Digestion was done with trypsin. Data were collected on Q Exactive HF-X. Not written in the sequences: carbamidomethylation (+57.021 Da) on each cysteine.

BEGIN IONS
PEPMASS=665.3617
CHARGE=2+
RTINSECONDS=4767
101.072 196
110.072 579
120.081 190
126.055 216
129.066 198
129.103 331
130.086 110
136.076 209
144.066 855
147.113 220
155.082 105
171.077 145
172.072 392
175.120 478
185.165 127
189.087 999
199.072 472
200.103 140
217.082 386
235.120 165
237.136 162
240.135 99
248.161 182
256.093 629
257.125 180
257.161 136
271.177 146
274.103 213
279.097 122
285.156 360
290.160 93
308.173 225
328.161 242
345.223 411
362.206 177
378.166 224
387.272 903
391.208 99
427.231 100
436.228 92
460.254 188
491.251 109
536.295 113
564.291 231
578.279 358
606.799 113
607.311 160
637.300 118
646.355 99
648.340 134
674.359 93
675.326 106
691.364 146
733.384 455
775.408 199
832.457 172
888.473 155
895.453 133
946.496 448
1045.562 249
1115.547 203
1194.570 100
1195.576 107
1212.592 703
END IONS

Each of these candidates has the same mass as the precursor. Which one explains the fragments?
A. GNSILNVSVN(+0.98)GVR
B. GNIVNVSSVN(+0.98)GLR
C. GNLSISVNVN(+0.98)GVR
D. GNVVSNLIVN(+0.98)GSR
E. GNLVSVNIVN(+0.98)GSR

B, namely GNIVNVSSVN(+0.98)GLR. Matches among the b and y ions: 2 for A, 10 for B, 4 for C, 3 for D and 6 for E.

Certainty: 0.99
Fragment assignments:
175.12: y1
345.22: y3
460.25: y4
646.36: y6
733.38: y7
832.46: y8
946.50: y9
1045.56: y10
172.07: b2
285.16: b3
271.18: y2-NH3
257.16: a3